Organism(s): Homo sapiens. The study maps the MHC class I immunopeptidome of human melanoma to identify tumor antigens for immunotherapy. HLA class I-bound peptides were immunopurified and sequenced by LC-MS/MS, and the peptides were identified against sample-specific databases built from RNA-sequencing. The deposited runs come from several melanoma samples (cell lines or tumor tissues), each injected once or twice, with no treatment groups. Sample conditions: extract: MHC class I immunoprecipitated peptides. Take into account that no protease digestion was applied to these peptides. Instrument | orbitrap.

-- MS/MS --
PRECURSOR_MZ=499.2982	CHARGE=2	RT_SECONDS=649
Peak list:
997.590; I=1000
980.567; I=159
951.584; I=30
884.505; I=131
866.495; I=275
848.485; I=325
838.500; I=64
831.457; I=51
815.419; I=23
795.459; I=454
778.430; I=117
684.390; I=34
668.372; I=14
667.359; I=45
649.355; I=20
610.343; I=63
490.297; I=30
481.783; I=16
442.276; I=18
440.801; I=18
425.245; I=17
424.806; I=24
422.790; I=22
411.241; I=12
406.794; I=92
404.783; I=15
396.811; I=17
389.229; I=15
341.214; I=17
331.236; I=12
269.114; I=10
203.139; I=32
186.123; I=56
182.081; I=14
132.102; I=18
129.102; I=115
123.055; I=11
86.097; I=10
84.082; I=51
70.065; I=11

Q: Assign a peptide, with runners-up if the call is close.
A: NPRGGKGKAL
How sure: confident

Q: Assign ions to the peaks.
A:
m/z 70.065: imm. P
m/z 84.082: imm. K-17
m/z 86.097: imm. L/I
m/z 132.102: y1
m/z 186.123: internal GK
m/z 203.139: y2
m/z 331.236: y3
m/z 389.229: b8-18^2
m/z 442.276: y9^2
m/z 490.297: parent-18^2
m/z 610.343: b6
m/z 649.355: b7-18
m/z 667.359: b7
m/z 778.430: b8-17
m/z 795.459: b8
m/z 838.500: a9
m/z 848.485: b9-18
m/z 866.495: b9
m/z 997.590: parent

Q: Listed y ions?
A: y1, y2, y3 and y9.

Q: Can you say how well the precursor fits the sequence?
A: Taking 499.2987 as the calculated m/z, the error equals -1.0 ppm.

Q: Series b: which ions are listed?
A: b6, b7, b8 and b9.

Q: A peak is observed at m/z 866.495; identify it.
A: m/z: 866.495 | Ion: b9 | Description: the first 9 residues (NPRGGKGKA), charge 1+